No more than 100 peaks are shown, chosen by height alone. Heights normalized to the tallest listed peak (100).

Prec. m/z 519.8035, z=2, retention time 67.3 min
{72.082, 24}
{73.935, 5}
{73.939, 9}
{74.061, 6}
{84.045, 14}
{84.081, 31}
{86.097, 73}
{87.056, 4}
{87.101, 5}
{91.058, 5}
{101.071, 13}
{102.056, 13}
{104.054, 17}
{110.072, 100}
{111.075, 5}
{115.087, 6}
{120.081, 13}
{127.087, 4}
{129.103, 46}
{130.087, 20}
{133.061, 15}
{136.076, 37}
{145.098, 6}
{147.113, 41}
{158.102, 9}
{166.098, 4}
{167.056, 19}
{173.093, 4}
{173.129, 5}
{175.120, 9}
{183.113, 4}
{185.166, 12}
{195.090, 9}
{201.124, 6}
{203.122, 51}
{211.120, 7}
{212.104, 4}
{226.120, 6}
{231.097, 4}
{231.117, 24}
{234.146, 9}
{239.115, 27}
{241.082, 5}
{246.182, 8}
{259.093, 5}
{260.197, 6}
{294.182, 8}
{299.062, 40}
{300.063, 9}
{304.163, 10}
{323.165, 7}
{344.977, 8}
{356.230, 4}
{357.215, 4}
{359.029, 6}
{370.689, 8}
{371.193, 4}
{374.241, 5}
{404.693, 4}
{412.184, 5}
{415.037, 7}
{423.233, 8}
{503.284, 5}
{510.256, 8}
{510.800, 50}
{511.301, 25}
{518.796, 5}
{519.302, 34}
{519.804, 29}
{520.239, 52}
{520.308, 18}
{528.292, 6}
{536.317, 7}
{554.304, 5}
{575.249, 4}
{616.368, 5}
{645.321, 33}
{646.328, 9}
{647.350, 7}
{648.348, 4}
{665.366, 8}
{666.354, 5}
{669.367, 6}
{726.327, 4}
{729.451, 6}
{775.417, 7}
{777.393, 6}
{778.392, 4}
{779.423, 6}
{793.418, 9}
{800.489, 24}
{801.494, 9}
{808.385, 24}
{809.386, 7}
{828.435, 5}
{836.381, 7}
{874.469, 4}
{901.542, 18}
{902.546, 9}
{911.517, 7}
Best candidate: HTALLEQVK, probability 99%
Modifications: none; Elemental formula: C46H79N13O14; Precursor mass error: +5.3 ppm; Explained intensity: 51%; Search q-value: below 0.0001; Protein match: Activating transcription factor 7-interacting protein 2 (Atf7ip2, Q3UL97); Taxon: Mus musculus
Peak annotations:
m/z 110.072: imm H
m/z 86.097: imm L/I
m/z 510.800: prec-H2O²⁺
m/z 129.103: y1-H2O
m/z 147.113: y1
m/z 84.081: imm K-NH3
m/z 519.804: prec²⁺
m/z 239.115: b2
m/z 511.301: prec-H2O²⁺ isotope
m/z 800.489: y7
m/z 72.082: imm V
m/z 130.087: y1-NH3
m/z 901.542: y8
m/z 520.308: prec²⁺ isotope
m/z 84.045: imm E-H2O
m/z 101.071: imm Q
m/z 102.056: imm E
m/z 902.546: y8 isotope
m/z 793.418: b7
m/z 801.494: y7 isotope
m/z 246.182: y2
m/z 665.366: b6
m/z 423.233: b4
m/z 775.417: b7-H2O
m/z 211.120: a2
m/z 647.350: b6-H2O
m/z 536.317: b5
m/z 729.451: y6
m/z 74.061: imm T
m/z 111.075: imm H isotope
m/z 503.284: y4
m/z 87.101: imm L/I isotope
m/z 616.368: y5
m/z 374.241: y3
m/z 648.348: b6-H2O isotope
m/z 356.230: y3-H2O
m/z 371.193: int. LEQ
m/z 357.215: y3-NH3

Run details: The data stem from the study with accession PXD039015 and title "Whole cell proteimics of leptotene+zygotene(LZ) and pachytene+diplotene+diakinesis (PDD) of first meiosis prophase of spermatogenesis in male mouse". The biological source of the sample is Mus musculus. Proteolysis: trypsin. Mass spectrometer: Q Exactive Plus. Fragmentation method: HCD.